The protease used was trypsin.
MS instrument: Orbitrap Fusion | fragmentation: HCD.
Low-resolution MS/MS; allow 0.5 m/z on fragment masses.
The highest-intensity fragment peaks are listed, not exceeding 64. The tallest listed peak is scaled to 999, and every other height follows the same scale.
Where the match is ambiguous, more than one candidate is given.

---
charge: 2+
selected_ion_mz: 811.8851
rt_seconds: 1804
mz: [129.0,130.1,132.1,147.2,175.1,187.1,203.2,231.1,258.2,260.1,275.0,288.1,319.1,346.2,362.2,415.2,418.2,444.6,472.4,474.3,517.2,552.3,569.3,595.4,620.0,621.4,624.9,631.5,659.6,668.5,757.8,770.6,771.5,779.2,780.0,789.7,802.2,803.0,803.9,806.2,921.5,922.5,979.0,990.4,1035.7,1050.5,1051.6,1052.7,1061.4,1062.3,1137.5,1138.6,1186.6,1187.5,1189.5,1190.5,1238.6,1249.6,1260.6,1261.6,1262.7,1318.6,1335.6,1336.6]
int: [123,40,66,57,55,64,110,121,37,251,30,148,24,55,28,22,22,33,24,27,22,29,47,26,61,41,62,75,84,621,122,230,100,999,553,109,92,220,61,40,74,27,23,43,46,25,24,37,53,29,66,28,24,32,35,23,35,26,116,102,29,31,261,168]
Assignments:
147.2: y(1)
275.0: y(2)
346.2: y(3)
474.3: y(4)
621.4: y(5)
921.5: y(7)
1050.5: y(8)
1137.5: y(9)
569.3: y(9)²⁺
1238.6: y(10)
620.0: y(10)²⁺
1335.6: y(11)
668.5: y(11)²⁺
288.1: b(2)
129.0: y(1)-H2O
258.2: y(2)-NH3
1318.6: y(11)-NH3
1260.6: b(10)-NH3
260.1: a(2)
1249.6: a(10)
803.0: prec-H2O²⁺
922.5: y(7) 13C
1138.6: y(9) 13C
1261.6: b(10)-NH3 13C
1336.6: y(11) 13C
Peptide candidates:
1) TWPTSEHYFQAQK (confident)
Chemical formula: C75H103N19O22
Calculated mass: 1621.7525 Da
Backbone bonds with an ion: 10 of 12
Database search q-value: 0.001